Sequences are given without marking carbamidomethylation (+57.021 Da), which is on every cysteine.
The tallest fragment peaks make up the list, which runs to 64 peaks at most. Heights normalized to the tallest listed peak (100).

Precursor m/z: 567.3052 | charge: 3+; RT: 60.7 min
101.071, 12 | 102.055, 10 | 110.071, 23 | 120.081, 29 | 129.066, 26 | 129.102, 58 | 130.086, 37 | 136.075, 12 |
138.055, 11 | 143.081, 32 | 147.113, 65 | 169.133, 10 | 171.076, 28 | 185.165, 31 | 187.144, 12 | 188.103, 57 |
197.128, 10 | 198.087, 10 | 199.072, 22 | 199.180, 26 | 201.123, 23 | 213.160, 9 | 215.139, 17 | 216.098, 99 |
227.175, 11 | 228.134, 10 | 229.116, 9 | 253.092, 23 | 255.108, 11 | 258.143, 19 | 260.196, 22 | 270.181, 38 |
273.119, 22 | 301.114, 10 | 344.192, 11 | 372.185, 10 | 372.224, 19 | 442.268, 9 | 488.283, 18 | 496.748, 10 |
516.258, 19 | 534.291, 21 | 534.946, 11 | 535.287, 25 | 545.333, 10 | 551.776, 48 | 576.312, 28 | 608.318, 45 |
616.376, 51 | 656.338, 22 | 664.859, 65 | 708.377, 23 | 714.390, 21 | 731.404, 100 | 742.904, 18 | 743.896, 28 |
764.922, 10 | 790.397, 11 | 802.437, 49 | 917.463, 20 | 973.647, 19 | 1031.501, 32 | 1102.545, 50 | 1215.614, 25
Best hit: NTGVILANDAN(+0.98)AERLK [99%]
Modifications: deamidation on N11
Molecular formula: C71H122N22O26
Precursor error: +2.2 ppm
Bond coverage: 13 of 15
Taxon: Homo sapiens
Measured neutral mass: 1698.894 Da
Fragment ions:
101.071, 12 unknown | 102.055, 10 immonium E | 110.071, 23 unknown | 120.081, 29 unknown | 129.066, 26 unknown | 129.102, 58 y1-H2O | 130.086, 37 y1-NH3 | 136.075, 12 unknown |
138.055, 11 unknown | 143.081, 32 unknown | 147.113, 65 y1 | 169.133, 10 unknown | 171.076, 28 unknown | 185.165, 31 internal-VI-CO | 187.144, 12 unknown | 188.103, 57 a2 |
197.128, 10 unknown | 198.087, 10 b2-H2O | 199.072, 22 b2-NH3 | 199.180, 26 internal-IL-CO | 201.123, 23 unknown | 213.160, 9 internal-VI | 215.139, 17 unknown | 216.098, 99 b2 |
227.175, 11 internal-IL | 228.134, 10 unknown | 229.116, 9 unknown | 253.092, 23 unknown | 255.108, 11 b3-H2O | 258.143, 19 internal-TGV | 260.196, 22 y2 | 270.181, 38 internal-GVI |
273.119, 22 b3 | 301.114, 10 internal-AND | 344.192, 11 a4 | 372.185, 10 b4 | 372.224, 19 unknown | 442.268, 9 unknown | 488.283, 18 unknown | 496.748, 10 unknown |
516.258, 19 y9++ | 534.291, 21 unknown | 534.946, 11 unknown | 535.287, 25 unknown | 545.333, 10 y4 | 551.776, 48 y10++ | 576.312, 28 unknown | 608.318, 45 y11++ |
616.376, 51 y5 | 656.338, 22 y12-NH3++ | 664.859, 65 y12++ | 708.377, 23 unknown | 714.390, 21 y13++ | 731.404, 100 y6 | 742.904, 18 y14++ | 743.896, 28 unknown |
764.922, 10 unknown | 790.397, 11 unknown | 802.437, 49 y7 | 917.463, 20 y8 | 973.647, 19 unknown | 1031.501, 32 y9 | 1102.545, 50 y10 | 1215.614, 25 y11

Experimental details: The material is from Homo sapiens. Conditions of this sample: method: Q Exactive, LC-MS/MS. Digestion of the proteins employed trypsin. Precursor fragmentation: HCD.